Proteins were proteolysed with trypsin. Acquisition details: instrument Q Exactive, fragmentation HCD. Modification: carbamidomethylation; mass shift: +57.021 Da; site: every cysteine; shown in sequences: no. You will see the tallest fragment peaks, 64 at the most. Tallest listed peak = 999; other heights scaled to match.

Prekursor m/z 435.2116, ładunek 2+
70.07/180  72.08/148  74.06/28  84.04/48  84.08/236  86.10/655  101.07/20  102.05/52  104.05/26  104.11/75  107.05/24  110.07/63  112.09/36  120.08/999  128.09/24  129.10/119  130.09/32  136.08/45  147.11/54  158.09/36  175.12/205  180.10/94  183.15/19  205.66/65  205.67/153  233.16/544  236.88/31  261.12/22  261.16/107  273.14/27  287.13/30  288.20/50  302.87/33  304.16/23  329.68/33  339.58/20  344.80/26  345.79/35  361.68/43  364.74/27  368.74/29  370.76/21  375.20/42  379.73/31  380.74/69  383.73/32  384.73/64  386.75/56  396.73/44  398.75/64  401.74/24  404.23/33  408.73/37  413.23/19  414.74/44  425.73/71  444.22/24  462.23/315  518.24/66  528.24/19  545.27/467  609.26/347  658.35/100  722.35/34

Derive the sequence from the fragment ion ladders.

For precursor m/z 435.2116 and charge 2+: neutral mass 868.409 Da.

The y series is read from the C-terminus and starts from water plus a proton (19.018):
y1 175.12: +156.10 = R
y2 304.16: +129.04 = E
y3 375.20: +71.04 = A
y4 462.23: +87.03 = S
y5 609.26: +147.03 = M(+15.99)
y6 722.35: +113.09 = L/I
From the last y ion to the whole peptide (MH+): 147.07 = F

The spectrum matches FLM(ox)SAER, whose calculated mass is 868.411 Da. The ladders do not distinguish L from I.

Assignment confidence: high
Fragment assignments:
mz,ion
84.04,immonium E-18
86.10,immonium L/I
102.05,immonium E
104.05,immonium M
112.09,immonium R-17
120.08,immonium F
158.09,y1-17
175.12,y1
233.16,a2
261.12,int. LM(ox)
261.16,b2
287.13,y2-17
304.16,y2
329.68,y6-64^2+
361.68,y6^2+
375.20,y3
444.22,y4-18
462.23,y4
545.27,y5-64
609.26,y5
658.35,y6-64
722.35,y6